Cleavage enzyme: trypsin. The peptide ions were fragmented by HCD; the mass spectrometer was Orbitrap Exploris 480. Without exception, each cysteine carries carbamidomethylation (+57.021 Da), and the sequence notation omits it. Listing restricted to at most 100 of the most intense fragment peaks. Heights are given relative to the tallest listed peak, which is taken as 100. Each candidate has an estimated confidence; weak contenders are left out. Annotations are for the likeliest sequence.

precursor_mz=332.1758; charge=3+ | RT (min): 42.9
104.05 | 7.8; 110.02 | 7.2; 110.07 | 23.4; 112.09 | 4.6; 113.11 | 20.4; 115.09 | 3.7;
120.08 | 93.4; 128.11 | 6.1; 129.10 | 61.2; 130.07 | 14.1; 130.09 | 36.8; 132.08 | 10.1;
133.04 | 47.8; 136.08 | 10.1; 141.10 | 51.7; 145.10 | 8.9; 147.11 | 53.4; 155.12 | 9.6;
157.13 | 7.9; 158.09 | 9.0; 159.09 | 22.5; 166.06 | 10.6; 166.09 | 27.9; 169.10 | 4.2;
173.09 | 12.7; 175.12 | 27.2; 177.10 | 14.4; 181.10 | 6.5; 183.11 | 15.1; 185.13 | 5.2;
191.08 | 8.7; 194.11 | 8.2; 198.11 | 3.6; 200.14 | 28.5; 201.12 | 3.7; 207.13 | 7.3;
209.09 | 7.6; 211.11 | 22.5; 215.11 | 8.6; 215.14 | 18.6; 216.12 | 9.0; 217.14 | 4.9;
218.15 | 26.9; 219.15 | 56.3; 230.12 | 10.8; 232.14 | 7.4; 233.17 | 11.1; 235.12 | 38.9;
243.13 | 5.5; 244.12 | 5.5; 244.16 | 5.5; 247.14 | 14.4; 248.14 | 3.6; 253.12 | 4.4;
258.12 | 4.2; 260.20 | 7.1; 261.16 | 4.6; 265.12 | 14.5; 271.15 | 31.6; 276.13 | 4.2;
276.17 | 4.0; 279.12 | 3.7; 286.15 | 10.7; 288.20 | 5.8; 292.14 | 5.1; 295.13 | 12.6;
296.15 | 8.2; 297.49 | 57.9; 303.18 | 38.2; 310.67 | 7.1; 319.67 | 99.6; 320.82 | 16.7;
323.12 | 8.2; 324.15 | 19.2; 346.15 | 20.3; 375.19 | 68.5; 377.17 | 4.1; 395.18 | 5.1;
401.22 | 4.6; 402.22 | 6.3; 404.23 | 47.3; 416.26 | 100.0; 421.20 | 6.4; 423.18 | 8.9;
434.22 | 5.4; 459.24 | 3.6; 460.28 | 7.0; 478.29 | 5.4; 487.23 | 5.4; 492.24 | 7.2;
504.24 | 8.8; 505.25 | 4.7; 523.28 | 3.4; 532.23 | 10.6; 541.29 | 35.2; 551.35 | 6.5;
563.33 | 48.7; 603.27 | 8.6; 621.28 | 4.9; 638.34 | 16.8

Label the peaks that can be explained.
y1 (147.11), y2 (218.15), y3 (404.23), y4 (541.29), y4^2 (271.15), y5 (638.34), y5^2 (319.67), y1-H2O (129.10), y1-NH3 (130.09), y2-NH3 (201.12), y3-NH3^2 (194.11), y4-H2O (523.28), y6-H2O^2 (375.19), b2-NH3 (211.11), a2 (200.14), internal HWA (395.18), internal PHW (421.20), internal PHWA (492.24), Imm-H (110.07), Imm-W (159.09)

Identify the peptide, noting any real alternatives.
NLEPHWAK, probability 0.99

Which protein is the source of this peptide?
protein disulfide-isomerase (A0A8R1WL22), residues 183 to 190.